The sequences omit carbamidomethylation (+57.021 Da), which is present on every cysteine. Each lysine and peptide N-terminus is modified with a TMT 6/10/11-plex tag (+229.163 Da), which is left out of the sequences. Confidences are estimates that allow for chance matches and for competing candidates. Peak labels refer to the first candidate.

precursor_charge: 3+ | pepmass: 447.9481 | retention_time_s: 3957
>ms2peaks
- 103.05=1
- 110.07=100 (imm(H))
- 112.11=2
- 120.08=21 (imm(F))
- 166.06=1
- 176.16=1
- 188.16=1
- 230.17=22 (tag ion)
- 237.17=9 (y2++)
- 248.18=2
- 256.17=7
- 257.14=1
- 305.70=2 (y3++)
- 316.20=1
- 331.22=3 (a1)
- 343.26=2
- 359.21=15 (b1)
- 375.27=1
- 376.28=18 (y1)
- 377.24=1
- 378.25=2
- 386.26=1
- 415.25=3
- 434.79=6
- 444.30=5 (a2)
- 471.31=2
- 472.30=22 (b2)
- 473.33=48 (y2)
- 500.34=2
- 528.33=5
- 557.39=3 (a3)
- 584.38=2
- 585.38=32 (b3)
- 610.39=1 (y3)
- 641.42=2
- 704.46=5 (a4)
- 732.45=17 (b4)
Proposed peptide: EILFHPK [secure]
Mods: only the fixed ones | Elemental formula: C59[13C]8H106N12[15N]2O14 | Calculated monoisotopic mass: 1340.8222 Da | Error: +0.2 ppm | Intensity explained: 88% | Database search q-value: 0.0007 | Source protein: Complement factor B (CFB, P81187) | Precursor neutral mass: 1340.822 Da | Order not shown by the fragments: none

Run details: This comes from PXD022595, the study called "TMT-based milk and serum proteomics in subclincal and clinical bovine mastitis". Taxonomy: Bos taurus. Sample details: material: serum. Digestion of the proteins employed trypsin. MS/MS acquired on Q Exactive.